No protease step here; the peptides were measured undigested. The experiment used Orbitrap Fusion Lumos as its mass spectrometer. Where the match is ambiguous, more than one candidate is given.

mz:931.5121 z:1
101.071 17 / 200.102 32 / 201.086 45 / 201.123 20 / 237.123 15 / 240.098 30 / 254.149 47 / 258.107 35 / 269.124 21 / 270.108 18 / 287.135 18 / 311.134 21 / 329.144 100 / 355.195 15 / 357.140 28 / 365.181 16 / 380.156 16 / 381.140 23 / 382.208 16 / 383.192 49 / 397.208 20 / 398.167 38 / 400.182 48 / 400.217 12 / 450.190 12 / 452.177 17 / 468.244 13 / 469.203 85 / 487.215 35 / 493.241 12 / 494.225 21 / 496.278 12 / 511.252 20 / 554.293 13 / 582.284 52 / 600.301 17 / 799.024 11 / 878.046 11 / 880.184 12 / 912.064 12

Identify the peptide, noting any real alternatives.
AEQASILSL, 0.99

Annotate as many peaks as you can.
b(2)+ (201.086), b(3)+ (329.144), b(4)+ (400.182), b(5)+ (487.215), b(6)+ (600.301), y(2)-H2O+ (201.123), b(5)-H2O+ (469.203), b(6)-H2O+ (582.284), QAS-H2O internal (269.124), QAS internal (287.135), QASI internal (400.217), immonium Q (101.071)

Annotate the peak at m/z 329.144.
mz=329.144; ion=b(3)+; description=the first 3 residues (AEQ), charge 1+